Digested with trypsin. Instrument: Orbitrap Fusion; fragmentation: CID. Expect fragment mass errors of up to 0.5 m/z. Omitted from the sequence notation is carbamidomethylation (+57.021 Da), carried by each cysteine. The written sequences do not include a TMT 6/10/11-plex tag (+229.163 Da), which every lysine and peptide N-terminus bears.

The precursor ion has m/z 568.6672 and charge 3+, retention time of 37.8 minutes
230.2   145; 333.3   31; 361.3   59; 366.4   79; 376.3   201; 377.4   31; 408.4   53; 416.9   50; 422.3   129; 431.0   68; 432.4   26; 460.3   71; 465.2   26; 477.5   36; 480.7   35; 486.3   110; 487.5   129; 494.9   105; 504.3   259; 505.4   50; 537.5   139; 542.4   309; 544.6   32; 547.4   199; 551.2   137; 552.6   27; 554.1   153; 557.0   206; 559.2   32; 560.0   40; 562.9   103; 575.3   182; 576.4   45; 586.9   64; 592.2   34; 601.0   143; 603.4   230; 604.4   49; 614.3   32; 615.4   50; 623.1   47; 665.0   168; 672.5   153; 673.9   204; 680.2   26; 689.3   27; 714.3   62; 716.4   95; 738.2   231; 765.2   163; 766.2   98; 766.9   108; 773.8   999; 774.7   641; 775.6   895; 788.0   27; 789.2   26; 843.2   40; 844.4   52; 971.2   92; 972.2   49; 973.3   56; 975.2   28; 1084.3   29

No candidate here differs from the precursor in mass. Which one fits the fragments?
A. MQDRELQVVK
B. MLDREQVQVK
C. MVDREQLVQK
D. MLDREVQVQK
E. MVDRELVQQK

C, sequence MVDREQLVQK.

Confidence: 99%
Fragment assignments: 376.3: y1, 504.3: y2, 603.4: y3, 716.4: y4, 487.5: y6 2+, 623.1: y8 2+, 672.5: y9 2+, 361.3: b1, 460.3: b2, 575.3: b3, 366.4: b4 2+, 431.0: b5 2+, 494.9: b6 2+, 551.2: b7 2+, 601.0: b8 2+, 665.0: b9 2+, 714.3: b4-NH3, 542.4: b7-H2O 2+, 333.3: a1, 432.4: a2, 547.4: a3, 562.9: p-H2O 3+, 377.4: y1 isotope, 505.4: y2 isotope, 576.4: b3 isotope, 604.4: y3 isotope